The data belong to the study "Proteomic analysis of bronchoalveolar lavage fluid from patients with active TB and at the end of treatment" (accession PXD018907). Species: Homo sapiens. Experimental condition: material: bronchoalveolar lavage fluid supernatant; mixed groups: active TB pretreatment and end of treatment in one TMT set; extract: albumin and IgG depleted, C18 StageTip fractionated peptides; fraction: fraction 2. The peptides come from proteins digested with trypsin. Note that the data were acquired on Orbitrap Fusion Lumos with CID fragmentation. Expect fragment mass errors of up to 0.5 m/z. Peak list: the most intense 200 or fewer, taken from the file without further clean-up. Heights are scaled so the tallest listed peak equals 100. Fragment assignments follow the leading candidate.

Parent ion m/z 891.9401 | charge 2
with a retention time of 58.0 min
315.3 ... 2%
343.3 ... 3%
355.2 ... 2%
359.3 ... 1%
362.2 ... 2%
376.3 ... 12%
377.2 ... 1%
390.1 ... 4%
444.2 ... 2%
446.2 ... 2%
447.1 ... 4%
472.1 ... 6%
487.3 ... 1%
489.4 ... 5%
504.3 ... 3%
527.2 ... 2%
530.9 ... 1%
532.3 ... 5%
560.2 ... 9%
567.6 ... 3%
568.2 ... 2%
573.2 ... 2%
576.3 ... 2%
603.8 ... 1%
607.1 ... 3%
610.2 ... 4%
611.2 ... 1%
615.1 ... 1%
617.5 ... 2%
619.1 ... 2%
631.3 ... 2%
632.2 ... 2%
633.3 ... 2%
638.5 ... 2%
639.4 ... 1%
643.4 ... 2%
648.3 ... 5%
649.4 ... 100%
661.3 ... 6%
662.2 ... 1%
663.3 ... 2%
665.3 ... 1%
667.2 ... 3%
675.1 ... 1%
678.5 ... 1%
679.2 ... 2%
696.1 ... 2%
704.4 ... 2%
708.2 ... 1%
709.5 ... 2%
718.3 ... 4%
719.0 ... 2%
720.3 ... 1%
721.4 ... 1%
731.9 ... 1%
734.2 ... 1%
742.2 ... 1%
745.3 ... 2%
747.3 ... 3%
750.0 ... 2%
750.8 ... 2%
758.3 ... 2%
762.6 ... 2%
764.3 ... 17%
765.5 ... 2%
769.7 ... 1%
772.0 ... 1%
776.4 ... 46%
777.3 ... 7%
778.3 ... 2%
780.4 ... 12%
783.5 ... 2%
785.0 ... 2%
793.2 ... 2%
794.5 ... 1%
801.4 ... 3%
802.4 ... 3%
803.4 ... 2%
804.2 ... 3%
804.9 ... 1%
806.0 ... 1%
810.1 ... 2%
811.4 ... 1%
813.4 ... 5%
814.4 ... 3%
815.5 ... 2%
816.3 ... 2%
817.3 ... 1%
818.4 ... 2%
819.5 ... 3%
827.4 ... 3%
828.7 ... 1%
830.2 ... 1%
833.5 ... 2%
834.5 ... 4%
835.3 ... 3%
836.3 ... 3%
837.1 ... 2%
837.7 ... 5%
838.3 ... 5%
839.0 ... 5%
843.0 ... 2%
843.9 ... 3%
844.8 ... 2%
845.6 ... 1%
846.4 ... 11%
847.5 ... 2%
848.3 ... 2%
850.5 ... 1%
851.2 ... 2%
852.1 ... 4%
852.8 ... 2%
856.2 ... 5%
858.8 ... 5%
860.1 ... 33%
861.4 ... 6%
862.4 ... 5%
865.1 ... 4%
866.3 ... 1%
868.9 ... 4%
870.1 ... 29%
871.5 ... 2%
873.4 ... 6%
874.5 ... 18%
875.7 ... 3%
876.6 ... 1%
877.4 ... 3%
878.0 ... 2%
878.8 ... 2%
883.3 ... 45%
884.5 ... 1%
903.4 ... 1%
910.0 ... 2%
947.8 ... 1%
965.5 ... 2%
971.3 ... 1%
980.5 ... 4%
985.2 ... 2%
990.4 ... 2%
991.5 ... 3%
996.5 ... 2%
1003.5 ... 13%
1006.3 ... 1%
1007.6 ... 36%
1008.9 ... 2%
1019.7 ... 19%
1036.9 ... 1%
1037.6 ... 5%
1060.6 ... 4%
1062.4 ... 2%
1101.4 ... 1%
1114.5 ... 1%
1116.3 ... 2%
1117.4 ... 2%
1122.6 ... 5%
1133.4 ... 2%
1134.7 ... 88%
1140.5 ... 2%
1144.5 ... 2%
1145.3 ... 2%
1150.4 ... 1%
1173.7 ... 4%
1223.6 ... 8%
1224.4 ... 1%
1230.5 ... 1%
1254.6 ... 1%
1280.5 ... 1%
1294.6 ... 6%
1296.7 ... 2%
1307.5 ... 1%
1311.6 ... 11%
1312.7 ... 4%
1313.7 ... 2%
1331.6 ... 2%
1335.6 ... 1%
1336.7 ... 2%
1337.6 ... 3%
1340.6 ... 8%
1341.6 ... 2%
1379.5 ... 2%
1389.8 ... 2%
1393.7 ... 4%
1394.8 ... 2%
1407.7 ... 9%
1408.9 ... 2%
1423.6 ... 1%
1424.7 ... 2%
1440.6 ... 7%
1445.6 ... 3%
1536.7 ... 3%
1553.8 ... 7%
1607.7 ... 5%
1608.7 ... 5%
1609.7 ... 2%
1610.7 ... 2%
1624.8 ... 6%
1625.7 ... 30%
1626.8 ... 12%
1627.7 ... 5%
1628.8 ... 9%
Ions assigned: y1 +K(tmt) = 376.3, y2 +L = 489.4, y3 +C(cam) = 649.4, y4 +N(deam) = 764.3, y6 +NE = 1007.6, y7 +D = 1122.6, y8 +T = 1223.6, y9 +L = 1336.7, y10 +G = 1393.7, b1 +(tmt)-C(cam) = 390.1, b3 +GL = 560.2, b4 +T = 661.3, b5 +D = 776.4, b7 +NE = 1019.7, b8 +N(deam) = 1134.7, b9 +C(cam) = 1294.6, b10 +L = 1407.7, b4-H2O = 643.4, b6-NH3 = 873.4, b8-NH3 = 1117.4, b10-H2O = 1389.8, a1 = 362.2, a3 = 532.3, precursor-H2O 2+ = 883.3, y1 isotope = 377.2, b4 isotope = 662.2, b5 isotope = 777.3, y8 isotope = 1224.4, y10 isotope = 1394.8, b10 isotope = 1408.9
ID: (tmt)-C(cam)GLTDNEN(deam)C(cam)LK(tmt), 0.99
Modified residues: a TMT 6/10/11-plex tag on the N-terminus, carbamidomethylation on C1, deamidation on N8, carbamidomethylation on C9 and a TMT 6/10/11-plex tag on K11 | Molecular formula: C67[13C]8H125N17[15N]2O26S2 | Calculated mass: 1781.8694 Da | Explained intensity: 45% | Bonds covered: 9 of 10 | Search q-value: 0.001 | Source protein: Mucin-5B (MUC5B, Q9HC84) | Location: 469-479 | Neutral mass: 1781.866 Da | Residues whose order the peaks leave open: N6-E7